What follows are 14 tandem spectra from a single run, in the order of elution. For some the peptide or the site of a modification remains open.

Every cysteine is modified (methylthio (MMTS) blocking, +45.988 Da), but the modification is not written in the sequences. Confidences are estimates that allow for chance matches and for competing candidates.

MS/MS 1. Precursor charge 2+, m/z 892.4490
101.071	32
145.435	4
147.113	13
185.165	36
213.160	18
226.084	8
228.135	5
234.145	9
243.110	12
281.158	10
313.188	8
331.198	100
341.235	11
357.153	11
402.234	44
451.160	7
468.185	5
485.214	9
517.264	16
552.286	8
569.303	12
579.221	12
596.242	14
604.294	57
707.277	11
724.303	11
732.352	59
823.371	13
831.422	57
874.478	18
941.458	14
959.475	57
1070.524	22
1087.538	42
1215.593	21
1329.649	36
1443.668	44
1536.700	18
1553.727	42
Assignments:
147.113: y1 +K
234.145: y2 +S
331.198: y3 +P
402.234: y4 +A
517.264: y5 +D
604.294: y6 +S
732.352: y7 +Q
831.422: y8 +V
959.475: y9 +Q
1087.538: y10 +Q
1215.593: y11 +Q
1329.649: y12 +N
213.160: b2 +LV
569.303: b5 +QNN
313.188: y3-H2O
1553.727: y14-H2O
185.165: a2
228.135: internal VQ
243.110: internal QN
357.153: internal QNN
485.214: internal QNNQ
101.071: immonium Q
Candidate sequences: {"LVQNNQQQVQSDAPSK": "99%"}
Modifications: none
Bonds covered: 13 of 15
Observed mass: 1782.883 Da

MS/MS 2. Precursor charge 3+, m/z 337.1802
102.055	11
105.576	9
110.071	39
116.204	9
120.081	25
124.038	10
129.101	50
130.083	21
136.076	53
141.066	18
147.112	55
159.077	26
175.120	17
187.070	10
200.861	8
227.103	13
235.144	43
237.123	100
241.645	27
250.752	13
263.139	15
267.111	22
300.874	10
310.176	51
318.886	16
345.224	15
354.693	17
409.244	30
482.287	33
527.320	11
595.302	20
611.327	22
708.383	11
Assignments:
175.120: y1 +R
345.224: y3 +AV
482.287: y4 +H
241.645: y4++
611.327: y5 +E
708.383: y6 +P
354.693: y6++
187.070: b2 +GE
159.077: a2
102.055: immonium E
110.071: immonium H
Candidate sequences: {"GELPEHAVR picked at isotope +2": "90%"}
Modifications: none
Bonds covered: 6 of 8
Observed mass: 1008.519 Da (M+2 peak)

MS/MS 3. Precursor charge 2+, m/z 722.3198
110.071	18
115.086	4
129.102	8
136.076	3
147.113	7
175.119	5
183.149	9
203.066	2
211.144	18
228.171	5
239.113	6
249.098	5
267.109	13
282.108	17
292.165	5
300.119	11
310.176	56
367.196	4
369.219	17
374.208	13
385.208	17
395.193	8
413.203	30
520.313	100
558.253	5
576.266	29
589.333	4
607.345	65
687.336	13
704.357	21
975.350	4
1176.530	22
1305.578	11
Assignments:
175.119: y1 +R
369.219: y3 +PP
1176.530: y10
1305.578: y11 +E
267.109: b2 +HE
975.350: b8
249.098: b2-H2O
239.113: a2
110.071: immonium H
Candidate sequences: {"HETCSSHFVPPR picked at isotope +1": "90%"}
Modifications: only the fixed ones
Bonds covered: 5 of 11
Observed mass: 1442.625 Da (M+1 peak)

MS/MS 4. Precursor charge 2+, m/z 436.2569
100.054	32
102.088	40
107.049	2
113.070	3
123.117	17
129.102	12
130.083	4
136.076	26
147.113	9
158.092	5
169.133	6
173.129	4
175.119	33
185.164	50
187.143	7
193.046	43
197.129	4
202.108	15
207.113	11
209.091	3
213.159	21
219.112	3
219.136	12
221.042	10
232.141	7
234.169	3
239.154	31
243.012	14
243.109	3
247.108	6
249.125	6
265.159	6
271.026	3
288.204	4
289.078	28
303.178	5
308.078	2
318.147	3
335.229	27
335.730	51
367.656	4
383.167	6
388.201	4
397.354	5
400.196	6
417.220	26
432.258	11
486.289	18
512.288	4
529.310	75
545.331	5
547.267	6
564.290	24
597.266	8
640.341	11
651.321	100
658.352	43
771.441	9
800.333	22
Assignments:
175.119: y1 +R
288.204: y2 +L
432.258: y4 +GS
529.310: y5 +P
265.159: y5++
658.352: y6 +E
771.441: y7 +I
213.159: b2 +VI
158.092: y1-NH3
512.288: y5-NH3
640.341: y6-H2O
185.164: a2
Candidate sequences: {"VIEPGSLR picked at isotope +1": "99%"}
Modifications: none
Bonds covered: 6 of 7
Observed mass: 870.499 Da (M+1 peak)

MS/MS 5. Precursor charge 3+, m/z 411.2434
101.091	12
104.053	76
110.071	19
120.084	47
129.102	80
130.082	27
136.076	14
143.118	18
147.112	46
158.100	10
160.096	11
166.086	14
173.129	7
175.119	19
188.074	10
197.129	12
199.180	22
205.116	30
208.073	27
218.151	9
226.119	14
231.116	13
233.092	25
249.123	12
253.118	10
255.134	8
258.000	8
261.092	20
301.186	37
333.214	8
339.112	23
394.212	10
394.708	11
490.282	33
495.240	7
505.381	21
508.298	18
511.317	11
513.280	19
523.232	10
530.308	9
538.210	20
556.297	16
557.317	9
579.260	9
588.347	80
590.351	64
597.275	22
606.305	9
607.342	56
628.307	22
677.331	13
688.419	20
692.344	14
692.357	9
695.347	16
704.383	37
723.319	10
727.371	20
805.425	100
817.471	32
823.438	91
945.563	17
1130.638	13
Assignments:
147.112: y1 +K
333.214: y3 +SV
704.383: y6 +EEL
817.471: y7 +L
945.563: y8 +K
530.308: y9++ +N
1130.638: y10 +A
129.102: y1-H2O
557.317: y10-NH3++
143.118: a2
Candidate sequences: {"VANKLEELSVK picked at isotope +2": "90%"}
Modifications: none
Bonds covered: 7 of 10
Observed mass: 1230.708 Da (M+2 peak)

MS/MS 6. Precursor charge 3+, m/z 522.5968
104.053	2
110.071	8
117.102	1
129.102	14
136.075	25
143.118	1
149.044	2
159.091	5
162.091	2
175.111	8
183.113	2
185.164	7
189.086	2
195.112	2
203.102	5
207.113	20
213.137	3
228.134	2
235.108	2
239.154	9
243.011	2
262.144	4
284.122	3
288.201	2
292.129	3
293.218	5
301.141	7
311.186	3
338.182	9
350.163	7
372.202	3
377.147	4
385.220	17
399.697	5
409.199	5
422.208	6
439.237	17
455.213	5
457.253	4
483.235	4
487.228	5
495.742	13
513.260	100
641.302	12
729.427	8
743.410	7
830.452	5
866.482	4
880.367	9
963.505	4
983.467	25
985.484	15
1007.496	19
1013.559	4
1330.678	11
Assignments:
729.427: y6
866.482: y7 +H
1013.559: y8 +F
1330.678: y11 +SET
235.108: b2 +SF
129.102: y1-H2O
207.113: a2
110.071: immonium H
Candidate sequences: {"SFSETFHSLRPEK picked at isotope +1": "70%", "none of these": "30%"}
Observed mass: 1564.769 Da (M+1 peak)

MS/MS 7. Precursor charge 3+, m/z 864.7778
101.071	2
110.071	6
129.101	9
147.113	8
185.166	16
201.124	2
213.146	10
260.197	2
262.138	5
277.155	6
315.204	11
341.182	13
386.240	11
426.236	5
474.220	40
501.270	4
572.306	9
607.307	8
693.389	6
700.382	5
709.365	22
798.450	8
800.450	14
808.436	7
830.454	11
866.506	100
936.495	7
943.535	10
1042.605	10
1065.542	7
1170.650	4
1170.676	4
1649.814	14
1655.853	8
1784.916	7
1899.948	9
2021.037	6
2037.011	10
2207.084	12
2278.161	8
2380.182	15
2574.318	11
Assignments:
147.113: y1 +K
315.204: y3 +PA
386.240: y4 +A
501.270: y5 +D
572.306: y6 +A
709.365: y7 +H
808.436: y8 +V
936.495: y9 +Q
1065.542: y10 +E
1649.814: y15
1899.948: y17 +HL
2037.011: y18 +H
2380.182: y21 +ETL
693.389: b6
830.454: b7 +H
943.535: b8 +L
1042.605: b9 +V
1170.650: b10 +Q
700.382: b12++ +NN(deam)
1784.916: b15 +QEQ
2021.037: b17 +VH
2207.084: b19 +AD
2278.161: b20 +A
129.101: y1-H2O
201.124: y2-NH3
185.166: a2
101.071: immonium Q
110.071: immonium H
Candidate sequences: {"IVETLHHLVQNN(deam)QEQVHADAPAK": "60%", "IVETLHHLVQN(deam)NQEQVHADAPAK": "35%"}
Observed mass: 2591.312 Da

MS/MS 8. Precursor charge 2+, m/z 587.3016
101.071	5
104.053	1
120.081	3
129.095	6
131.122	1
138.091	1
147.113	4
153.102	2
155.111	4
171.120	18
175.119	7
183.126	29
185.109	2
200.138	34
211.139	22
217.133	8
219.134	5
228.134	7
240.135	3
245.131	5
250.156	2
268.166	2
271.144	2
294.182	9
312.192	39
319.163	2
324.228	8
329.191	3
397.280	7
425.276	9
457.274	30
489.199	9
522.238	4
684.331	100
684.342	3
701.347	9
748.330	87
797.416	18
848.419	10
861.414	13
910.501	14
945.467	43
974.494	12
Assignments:
175.119: y1 +R
522.238: y4 +EAM(ox)
748.330: y6 +PE
861.414: y7 +L
974.494: y8 +L
312.192: b3 +TPL
425.276: b4 +L
329.191: y3-CH4SO
684.331: y6-CH4SO
797.416: y7-CH4SO
910.501: y8-CH4SO
294.182: b3-H2O
397.280: a4
324.228: internal PLL
104.053: immonium M
Candidate sequences: {"TPLLPEEAM(ox)R picked at isotope +1": "99%"}
Modifications: oxidation on M9
Bonds covered: 5 of 9
Observed mass: 1172.589 Da (M+1 peak)

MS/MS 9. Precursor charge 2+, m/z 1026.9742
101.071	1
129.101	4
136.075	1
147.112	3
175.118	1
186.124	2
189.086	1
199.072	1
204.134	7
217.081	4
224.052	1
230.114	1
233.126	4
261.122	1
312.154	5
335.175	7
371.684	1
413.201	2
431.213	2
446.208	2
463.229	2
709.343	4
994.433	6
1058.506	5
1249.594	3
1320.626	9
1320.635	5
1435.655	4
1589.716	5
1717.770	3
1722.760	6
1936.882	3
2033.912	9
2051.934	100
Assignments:
147.112: y1 +K
204.134: y2 +G
335.175: y3 +M
463.229: y4 +Q
994.433: y9
1320.635: y12 +GIR
1435.655: y13 +N(deam)
1722.760: y16 +TAD
1936.882: y18 +TI
217.081: b2 +DT
431.213: b4 +IT
1058.506: b10
1589.716: b15
1717.770: b16 +Q
129.101: y1-H2O
186.124: y2-H2O
446.208: y4-NH3
709.343: y13-H2O++
199.072: b2-H2O
312.154: b3-H2O
413.201: b4-H2O
189.086: a2
2051.934: p
101.071: immonium Q
Candidate sequences: {"DTITADN(deam)GIRPSSMEQMGK picked at isotope +1": "90%"}
Modifications: deamidation on N7
Bonds covered: 11 of 18
Observed mass: 2051.934 Da (M+1 peak)

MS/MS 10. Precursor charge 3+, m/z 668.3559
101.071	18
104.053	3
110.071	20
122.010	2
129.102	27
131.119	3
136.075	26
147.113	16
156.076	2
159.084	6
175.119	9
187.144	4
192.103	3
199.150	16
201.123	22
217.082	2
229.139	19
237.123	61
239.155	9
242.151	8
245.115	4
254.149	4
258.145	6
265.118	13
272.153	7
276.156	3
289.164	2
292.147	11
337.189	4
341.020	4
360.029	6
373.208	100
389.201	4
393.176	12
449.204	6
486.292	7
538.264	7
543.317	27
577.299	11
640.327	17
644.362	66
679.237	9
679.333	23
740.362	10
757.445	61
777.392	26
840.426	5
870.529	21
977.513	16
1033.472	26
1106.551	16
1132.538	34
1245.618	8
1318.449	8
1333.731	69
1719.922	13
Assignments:
147.113: y1 +K
276.156: y2 +E
373.208: y3 +P
486.292: y4 +L
543.317: y5 +G
644.362: y6 +T
757.445: y7 +L
870.529: y8 +I
265.118: b2 +TY
393.176: b3 +Q
1033.472: b8
1132.538: b9 +V
1245.618: b10 +I
129.102: y1-H2O
258.145: y2-H2O
1719.922: y15-H2O
237.123: a2
449.204: internal YEGV
101.071: immonium Q
136.075: immonium Y
Candidate sequences: {"TYQYKYEGVILTGLPEK picked at isotope +1": "99%"}
Modifications: none
Bonds covered: 11 of 16
Observed mass: 2002.046 Da (M+1 peak)

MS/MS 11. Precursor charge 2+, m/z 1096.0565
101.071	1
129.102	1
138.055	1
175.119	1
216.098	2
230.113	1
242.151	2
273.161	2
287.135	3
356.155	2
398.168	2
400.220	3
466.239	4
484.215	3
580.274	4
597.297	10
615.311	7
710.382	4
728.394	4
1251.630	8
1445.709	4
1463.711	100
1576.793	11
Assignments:
175.119: y1 +R
466.239: y3 +YQ
1251.630: y11
1463.711: y13 +PD
1576.793: y14 +I
216.098: b2 +SQ
615.311: b6
728.394: b7 +I
1445.709: y13-H2O
356.155: b4-H2O
484.215: b5-H2O
597.297: b6-H2O
710.382: b7-H2O
230.113: internal TQ
242.151: internal QL
287.135: internal QGT
400.220: internal GTQL
101.071: immonium Q
Candidate sequences: {"SQGTQLIPDSSAEQALVYQR": "90%"}
Modifications: none
Bonds covered: 6 of 19
Observed mass: 2190.098 Da

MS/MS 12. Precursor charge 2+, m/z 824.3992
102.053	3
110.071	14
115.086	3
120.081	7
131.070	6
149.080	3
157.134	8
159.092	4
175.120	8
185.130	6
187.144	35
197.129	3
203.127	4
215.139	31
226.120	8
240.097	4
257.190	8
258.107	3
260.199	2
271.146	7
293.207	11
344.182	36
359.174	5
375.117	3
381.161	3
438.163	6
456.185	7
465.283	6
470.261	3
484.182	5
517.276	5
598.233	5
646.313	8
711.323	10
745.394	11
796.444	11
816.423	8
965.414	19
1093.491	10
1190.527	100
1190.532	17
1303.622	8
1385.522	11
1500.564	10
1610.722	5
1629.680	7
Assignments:
175.120: y1 +R
517.276: y5
646.313: y6 +E
745.394: y7 +V
816.423: y8 +A
965.414: y9 +C
1093.491: y10 +Q
1190.527: y11 +P
1303.622: y12 +L
215.139: b2 +TI
344.182: b3 +E
197.129: b2-H2O
187.144: a2
226.120: internal PQ
375.117: internal PQC
Candidate sequences: {"TIELPQCAVEAAAER picked at isotope +1": "99%"}
Modifications: only the fixed ones
Bonds covered: 10 of 14
Observed mass: 1646.784 Da (M+1 peak)

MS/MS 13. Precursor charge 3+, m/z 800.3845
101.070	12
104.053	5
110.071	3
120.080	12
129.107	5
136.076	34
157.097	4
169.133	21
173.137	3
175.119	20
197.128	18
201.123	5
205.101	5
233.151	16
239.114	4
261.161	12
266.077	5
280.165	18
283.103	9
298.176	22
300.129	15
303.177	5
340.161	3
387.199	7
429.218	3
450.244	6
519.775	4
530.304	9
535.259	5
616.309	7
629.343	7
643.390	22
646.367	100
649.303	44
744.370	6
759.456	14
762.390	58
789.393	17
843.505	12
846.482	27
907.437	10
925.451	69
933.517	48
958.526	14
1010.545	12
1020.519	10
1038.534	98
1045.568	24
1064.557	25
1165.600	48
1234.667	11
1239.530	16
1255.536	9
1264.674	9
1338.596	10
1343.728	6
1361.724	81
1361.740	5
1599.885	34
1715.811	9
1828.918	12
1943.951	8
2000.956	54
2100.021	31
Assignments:
175.119: y1 +R
303.177: y2 +Q
530.304: y4 +NI
643.390: y5 +L
843.505: y7 +TV
958.526: y8 +D
1045.568: y9 +S
1715.811: y15
1828.918: y16 +I
1943.951: y17 +D
2000.956: y18 +G
2100.021: y19 +V
300.129: b3 +NGQ
1255.536: b12
283.103: b3-NH3
101.070: immonium Q
120.080: immonium F
Candidate sequences: {"NGQVGDIFASEDVSDTVLNIQR and a sodium ion in place of a proton (+21.982 Da), position not fixed by the fragments": "90%"}
Observed mass: 2398.132 Da

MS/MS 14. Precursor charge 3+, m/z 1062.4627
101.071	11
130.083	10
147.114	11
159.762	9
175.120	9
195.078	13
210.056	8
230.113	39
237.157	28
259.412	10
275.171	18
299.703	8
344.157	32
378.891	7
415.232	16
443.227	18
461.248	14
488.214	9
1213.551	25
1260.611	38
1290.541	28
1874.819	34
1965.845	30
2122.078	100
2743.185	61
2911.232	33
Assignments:
147.114: y1 +K
275.171: y2 +Q
1965.845: y17
1290.541: y22++
2743.185: y23 +Y
230.113: b2 +TQ
344.157: b3 +N
443.227: b4 +V
2911.232: b25
415.232: a4
101.071: immonium Q
Candidate sequences: {"TQNVYELQEDGVQGVCQTSYVIQEDQK + a calcium ion in place of two protons (+37.947 Da) (site open)": "40%", "none of these": "60%"}
Observed mass: 3184.366 Da

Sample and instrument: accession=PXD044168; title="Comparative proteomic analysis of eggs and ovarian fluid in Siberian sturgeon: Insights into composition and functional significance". Sample origin: Acipenser baerii. Comparative proteomic study of eggs and ovarian fluid collected from the same five hormonally stimulated Siberian sturgeon females in the spawning season. The aim was to characterise the protein composition of both materials and identify differentially abundant proteins and their functions. The protease used was trypsin. Analysis was carried out on Orbitrap Exploris 480.